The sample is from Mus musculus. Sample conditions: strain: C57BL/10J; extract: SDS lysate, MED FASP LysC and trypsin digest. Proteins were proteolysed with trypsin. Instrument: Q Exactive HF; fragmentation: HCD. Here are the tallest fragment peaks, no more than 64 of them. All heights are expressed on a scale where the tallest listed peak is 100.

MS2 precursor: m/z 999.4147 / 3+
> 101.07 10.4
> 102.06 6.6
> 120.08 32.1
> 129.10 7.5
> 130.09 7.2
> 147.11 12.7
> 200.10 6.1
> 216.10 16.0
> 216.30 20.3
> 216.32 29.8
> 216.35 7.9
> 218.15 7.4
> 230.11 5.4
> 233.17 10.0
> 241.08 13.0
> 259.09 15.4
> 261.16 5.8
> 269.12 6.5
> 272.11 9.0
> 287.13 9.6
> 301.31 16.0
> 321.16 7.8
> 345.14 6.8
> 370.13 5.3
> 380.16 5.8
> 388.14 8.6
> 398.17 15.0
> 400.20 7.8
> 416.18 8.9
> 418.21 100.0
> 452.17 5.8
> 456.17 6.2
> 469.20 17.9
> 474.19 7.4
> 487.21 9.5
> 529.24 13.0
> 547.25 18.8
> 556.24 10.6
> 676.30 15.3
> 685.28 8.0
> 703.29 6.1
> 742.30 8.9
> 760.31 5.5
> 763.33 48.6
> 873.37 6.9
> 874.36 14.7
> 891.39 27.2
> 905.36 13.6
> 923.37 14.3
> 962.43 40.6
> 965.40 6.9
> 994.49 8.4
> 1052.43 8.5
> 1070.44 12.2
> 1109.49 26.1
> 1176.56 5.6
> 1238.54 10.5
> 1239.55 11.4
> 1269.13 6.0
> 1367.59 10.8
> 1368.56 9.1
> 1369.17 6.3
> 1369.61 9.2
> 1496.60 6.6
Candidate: EGTQASEGYFSQSQEEEFAQSEEPCAK, confident
Mods: none; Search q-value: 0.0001; From protein: Drebrin (Dbn1, Q9QXS6); Position in protein: 646-672; Protein's organism: Mus musculus; Precursor neutral mass: 2995.222 Da
Peak labels: immonium Q 101.07, a1 102.06, immonium F 120.08, y1-H2O 129.10, y1-NH3 130.09, y1 147.11, int(QA) 200.10, int(SQ) 216.10, y2 218.15, int(TQ) 230.11, int(EE-H2O) 241.08, int(EE) 259.09, int(GTQ-H2O) 269.12, int(PCA) 272.11, int(GTQ) 287.13, y3 321.16, int(SQE) 345.14, b4-H2O 398.17, y4-H2O 400.20, b4 416.18, y4 418.21, b5-H2O 469.20, int(SQEE) 474.19, b5 487.21, y5-H2O 529.24, y5 547.25, b6-H2O 556.24, y6 676.30, b7-H2O 685.28, b7 703.29, b8-H2O 742.30, b8 760.31, y7 763.33, y8-H2O 873.37, y8-NH3 874.36, y8 891.39, b9-H2O 905.36, b9 923.37, y9 962.43, b10-H2O 1052.43, b10 1070.44, y10 1109.49, y11 1238.54, y11 13C 1239.55, y12 1367.59